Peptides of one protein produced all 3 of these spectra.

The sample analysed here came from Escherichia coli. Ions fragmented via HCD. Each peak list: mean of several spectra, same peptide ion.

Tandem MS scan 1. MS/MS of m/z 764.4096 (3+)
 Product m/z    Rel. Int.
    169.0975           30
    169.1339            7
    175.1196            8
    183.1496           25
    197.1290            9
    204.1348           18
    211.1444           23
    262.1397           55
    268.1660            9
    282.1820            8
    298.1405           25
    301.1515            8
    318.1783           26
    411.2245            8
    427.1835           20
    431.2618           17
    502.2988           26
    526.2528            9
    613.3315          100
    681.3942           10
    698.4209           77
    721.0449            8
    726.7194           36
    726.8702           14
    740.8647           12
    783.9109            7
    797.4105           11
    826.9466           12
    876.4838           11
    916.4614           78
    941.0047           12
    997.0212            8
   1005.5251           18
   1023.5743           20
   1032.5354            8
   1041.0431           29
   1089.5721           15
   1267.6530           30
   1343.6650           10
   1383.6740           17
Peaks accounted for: 204.1348 = y2+ +GK | 318.1783 = y3+ +N | 431.2618 = y4+ +L | 502.2988 = y5+ +A | 698.4209 = y7+ +PV | 826.9466 = y15++ | 876.4838 = y16++ +V | 941.0047 = y17++ +E | 1005.5251 = y18++ +E | 1041.0431 = y19++ +A | 1089.5721 = y20++ +P | 726.7194 = y20+++ | 211.1444 = b2+ +IP | 282.1820 = b3+ +A | 411.2245 = b4+ +E | 797.4105 = b14++ | 301.1515 = y3-NH3+ | 681.3942 = y7-NH3+ | 997.0212 = y18-NH3++ | 1032.5354 = y19-NH3++ | 183.1496 = a2+ | 169.0975 = internal PA | 169.1339 = internal PV-CO | 197.1290 = internal PV | 268.1660 = internal PVA | 298.1405 = internal PAE | 427.1835 = internal PAEE | 526.2528 = internal PAEEV
Peptide matches:
1. IPAEEVTVRFEQGHPVALNGK (99%)

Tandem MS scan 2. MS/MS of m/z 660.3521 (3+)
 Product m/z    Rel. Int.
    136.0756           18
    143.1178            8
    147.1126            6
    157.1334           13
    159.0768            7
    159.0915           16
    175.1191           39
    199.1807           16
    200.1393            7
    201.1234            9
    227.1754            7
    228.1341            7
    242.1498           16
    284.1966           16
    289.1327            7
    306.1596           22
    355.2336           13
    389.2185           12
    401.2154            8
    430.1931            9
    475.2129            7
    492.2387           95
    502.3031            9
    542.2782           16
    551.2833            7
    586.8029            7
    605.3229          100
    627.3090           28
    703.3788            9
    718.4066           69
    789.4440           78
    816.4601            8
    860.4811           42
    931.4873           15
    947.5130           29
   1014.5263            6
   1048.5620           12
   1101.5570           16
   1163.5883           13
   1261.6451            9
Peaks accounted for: 175.1191 = y1+ +R | 306.1596 = y2+ +M | 492.2387 = y3+ +W | 605.3229 = y4+ +L | 718.4066 = y5+ +L | 789.4440 = y6+ +A | 860.4811 = y7+ +A | 947.5130 = y8+ +S | 1048.5620 = y9+ +T | 1163.5883 = y10+ +D | 284.1966 = b3+ +IGI | 355.2336 = b4+ +A | 502.3031 = b5+ +F | 703.3788 = b8+ +SGG | 816.4601 = b9+ +L | 931.4873 = b10+ +D | 1261.6451 = b14+ | 289.1327 = y2-NH3+ | 475.2129 = y3-NH3+ | 1014.5263 = b11-H2O+ | 1101.5570 = b12-H2O+ | 143.1178 = a2+ | 159.0768 = internal SA | 199.1807 = internal LL-CO | 227.1754 = internal LL | 228.1341 = internal GGL | 242.1498 = internal GIA | 389.2185 = internal GIAF | 159.0915 = immonium W
Peptide matches:
1. IGIAFSGGLDTSAALLWMR (99%)

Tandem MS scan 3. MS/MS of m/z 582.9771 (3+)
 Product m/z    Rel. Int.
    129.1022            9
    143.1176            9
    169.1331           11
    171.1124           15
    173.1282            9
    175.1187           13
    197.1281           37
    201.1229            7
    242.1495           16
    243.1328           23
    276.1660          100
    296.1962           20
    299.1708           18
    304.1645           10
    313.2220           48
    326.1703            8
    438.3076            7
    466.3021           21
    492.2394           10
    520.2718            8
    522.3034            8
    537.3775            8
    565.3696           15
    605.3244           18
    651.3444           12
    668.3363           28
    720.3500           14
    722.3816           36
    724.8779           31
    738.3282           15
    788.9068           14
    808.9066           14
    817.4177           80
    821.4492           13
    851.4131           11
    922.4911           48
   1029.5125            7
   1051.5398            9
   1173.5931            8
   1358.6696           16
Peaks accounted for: 175.1187 = y1+ +R | 276.1660 = y2+ +T | 492.2394 = y4+ +TD | 605.3244 = y5+ +I | 720.3500 = y6+ +D | 668.3363 = y11++ | 724.8779 = y12++ +L | 788.9068 = y13++ +Q | 817.4177 = y14++ +G | 171.1124 = b2+ +IG | 299.1708 = b3+ +Q | 808.9066 = y14-NH3++ | 143.1176 = a2+ | 242.1495 = internal QL
Peptide matches:
1. IGQLTMRNLDITDTR (99%)

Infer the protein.
Argininosuccinate synthase (argG, P0A6E4).

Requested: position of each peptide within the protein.
IGIAFSGGLDTSAALLWMR (14-32), IPAEEVTVRFEQGHPVALNGK (232-252), IGQLTMRNLDITDTR (402-416).

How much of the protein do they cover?
The peptides cover 55 of the 447 residues, i.e. 12%.